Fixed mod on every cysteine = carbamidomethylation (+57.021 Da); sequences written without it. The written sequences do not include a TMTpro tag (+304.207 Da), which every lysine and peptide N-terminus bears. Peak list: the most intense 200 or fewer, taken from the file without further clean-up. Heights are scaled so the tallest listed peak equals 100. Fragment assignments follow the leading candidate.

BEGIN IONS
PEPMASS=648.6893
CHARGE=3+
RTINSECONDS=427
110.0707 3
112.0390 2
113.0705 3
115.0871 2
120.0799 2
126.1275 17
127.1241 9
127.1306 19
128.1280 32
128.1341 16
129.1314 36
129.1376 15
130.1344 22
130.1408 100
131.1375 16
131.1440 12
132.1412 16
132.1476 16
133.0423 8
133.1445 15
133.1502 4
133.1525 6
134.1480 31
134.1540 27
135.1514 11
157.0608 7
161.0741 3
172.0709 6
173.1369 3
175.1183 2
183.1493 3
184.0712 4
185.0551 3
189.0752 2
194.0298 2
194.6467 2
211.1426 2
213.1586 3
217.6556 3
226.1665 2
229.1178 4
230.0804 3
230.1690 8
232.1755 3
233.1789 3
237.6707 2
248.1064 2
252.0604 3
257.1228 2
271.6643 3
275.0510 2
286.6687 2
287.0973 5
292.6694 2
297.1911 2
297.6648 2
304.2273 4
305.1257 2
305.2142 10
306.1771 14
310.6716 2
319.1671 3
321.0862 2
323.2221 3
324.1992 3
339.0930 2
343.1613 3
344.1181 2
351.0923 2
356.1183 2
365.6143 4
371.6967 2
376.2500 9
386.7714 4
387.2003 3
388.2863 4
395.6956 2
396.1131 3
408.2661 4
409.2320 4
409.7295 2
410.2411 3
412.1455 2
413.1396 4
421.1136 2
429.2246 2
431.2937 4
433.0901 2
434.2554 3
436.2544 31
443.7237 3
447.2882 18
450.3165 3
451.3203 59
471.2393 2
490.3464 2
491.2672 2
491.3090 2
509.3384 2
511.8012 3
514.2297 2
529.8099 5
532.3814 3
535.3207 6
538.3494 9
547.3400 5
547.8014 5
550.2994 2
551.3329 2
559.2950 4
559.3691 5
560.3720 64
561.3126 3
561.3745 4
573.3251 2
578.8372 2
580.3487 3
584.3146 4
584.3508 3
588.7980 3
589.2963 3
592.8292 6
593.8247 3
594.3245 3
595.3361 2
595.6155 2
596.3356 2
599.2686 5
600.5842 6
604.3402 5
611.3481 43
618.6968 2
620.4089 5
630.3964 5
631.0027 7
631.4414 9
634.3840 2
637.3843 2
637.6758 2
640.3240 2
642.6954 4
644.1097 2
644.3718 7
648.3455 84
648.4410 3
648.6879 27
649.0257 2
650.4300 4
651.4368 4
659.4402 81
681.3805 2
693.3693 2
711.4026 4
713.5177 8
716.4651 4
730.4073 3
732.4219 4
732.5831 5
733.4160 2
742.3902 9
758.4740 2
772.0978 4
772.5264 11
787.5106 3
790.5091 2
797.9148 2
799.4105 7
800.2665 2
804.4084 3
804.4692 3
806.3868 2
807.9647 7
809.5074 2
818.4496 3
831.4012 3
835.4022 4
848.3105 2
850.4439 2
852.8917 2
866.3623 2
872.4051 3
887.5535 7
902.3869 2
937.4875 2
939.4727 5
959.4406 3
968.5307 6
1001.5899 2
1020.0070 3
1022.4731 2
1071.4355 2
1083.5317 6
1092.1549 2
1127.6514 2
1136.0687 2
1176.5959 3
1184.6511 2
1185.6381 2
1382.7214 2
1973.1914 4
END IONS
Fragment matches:
451.3203	y1+ +K
226.1665	y1++
611.3481	y2+ +C
306.1771	y2++
742.3902	y3+ +M
371.6967	y3++
799.4105	y4+ +G
443.7237	y5++ +S
376.2500	b1+ +A
447.2882	b2+ +A
560.3720	b3+ +L
659.4402	b4+ +V
772.5264	b5+ +I
887.5535	b6+ +D
1001.5899	b7+ +N
594.3245	y2-NH3+
297.6648	y2-NH3++
1127.6514	b9-H2O+
1184.6511	b10-H2O+
1185.6381	b10-NH3+
532.3814	a3+
631.4414	a4+
642.6954	precursor-H2O+++
648.6879	precursor+++
172.0709	internal NG
213.1586	internal LV
229.1178	internal ID
287.0973	internal DNG
343.1613	internal IDN
133.0423	immonium C(cam)
305.2142	intact tag
126.1275	reporter ion
127.1241	reporter ion
127.1306	reporter ion
128.1280	reporter ion
128.1341	reporter ion
129.1314	reporter ion
129.1376	reporter ion
130.1344	reporter ion
130.1408	reporter ion
131.1375	reporter ion
131.1440	reporter ion
132.1412	reporter ion
132.1476	reporter ion
133.1445	reporter ion
133.1502	reporter ion
133.1525	reporter ion
134.1480	reporter ion
134.1540	reporter ion
135.1514	reporter ion
561.3745	b3+ isotope
649.0257	precursor+++ isotope
Match: AALVIDNGSGMCK (very strong)
Modified residues: only the fixed ones | Molecular formula: C70[13C]14H144N18[15N]4O25S2 | Precursor error: -0.2 ppm | Matched intensity: 60% | Bond coverage: 12 of 12 | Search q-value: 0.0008 | Organism: Homo sapiens | Order not fixed by the main ion series: none

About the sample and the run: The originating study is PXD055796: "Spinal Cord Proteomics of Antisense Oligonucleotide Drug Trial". The specimen is from Homo sapiens. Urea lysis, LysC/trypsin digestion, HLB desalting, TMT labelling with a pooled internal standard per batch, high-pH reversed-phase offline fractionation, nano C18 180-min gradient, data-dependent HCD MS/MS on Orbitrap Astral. Experimental condition: run type: fraction series; material: spinal cord tissue; extract: high-pH reversed-phase peptide fraction; fraction: 05. Enzymatic digestion was performed using trypsin. Precursors were fragmented using HCD; instrument: Orbitrap Astral.